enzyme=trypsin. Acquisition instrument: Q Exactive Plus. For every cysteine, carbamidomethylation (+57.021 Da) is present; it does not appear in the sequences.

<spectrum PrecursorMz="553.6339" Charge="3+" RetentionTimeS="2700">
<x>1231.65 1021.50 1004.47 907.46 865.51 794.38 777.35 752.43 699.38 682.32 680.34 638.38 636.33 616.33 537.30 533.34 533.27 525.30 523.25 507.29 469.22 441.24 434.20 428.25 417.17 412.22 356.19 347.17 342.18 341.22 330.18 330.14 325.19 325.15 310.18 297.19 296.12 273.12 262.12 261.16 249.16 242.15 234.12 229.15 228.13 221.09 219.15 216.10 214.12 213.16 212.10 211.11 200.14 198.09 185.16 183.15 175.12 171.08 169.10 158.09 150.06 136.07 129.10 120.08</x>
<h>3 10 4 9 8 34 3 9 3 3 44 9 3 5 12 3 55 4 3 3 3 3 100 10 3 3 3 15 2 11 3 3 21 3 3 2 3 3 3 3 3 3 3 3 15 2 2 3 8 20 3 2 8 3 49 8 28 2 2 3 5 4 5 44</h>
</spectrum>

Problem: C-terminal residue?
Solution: R, arginine.

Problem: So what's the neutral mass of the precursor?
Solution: Take the m/z, subtract 1.00728, multiply what remains by 3, and you get 1657.880 Da.

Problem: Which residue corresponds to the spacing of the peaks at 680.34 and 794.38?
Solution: Spacing 114.04 -> asparagine (N), residue mass 114.04.

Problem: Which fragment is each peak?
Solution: {"175.12": "y1 +R", "347.17": "y3 +GD", "434.20": "y4 +S", "533.27": "y5 +V", "680.34": "y6 +F", "794.38": "y7 +N", "907.46": "y8 +L", "1021.50": "y9 +N", "1231.65": "y11 +PL", "616.33": "y11²⁺", "213.16": "b2 +VI", "341.22": "b3 +Q", "428.25": "b4 +S", "525.30": "b5 +P", "638.38": "b6 +L", "752.43": "b7 +N", "865.51": "b8 +L", "158.09": "y1-NH3", "273.12": "y2-NH3", "330.14": "y3-NH3", "417.17": "y4-NH3", "777.35": "y7-NH3", "1004.47": "y9-NH3", "507.29": "b5-H2O", "185.16": "a2", "198.09": "int. QS-H2O", "200.14": "int. LN-CO", "216.10": "int. QS", "228.13": "int. LN", "234.12": "int. NF-CO", "242.15": "int. IQ", "262.12": "int. NF", "325.19": "int. PLN", "342.18": "int. NLN", "412.22": "int. SPLN", "699.38": "int. PLNLNF", "120.08": "immonium F"}

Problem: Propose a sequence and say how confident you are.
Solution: VIQSPLNLNFVSGDR (confidence 0.99)

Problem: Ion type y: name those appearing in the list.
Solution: y1, y3, y4, y5, y6, y7, y8, y9 and y11.

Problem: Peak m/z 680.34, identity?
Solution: m/z 680.34 is y6: the last 6 residues (FVSGDR), charge 1+.

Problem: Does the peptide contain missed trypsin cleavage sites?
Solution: None were missed.

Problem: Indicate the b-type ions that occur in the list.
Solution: b2, b3, b4, b5, b6, b7 and b8.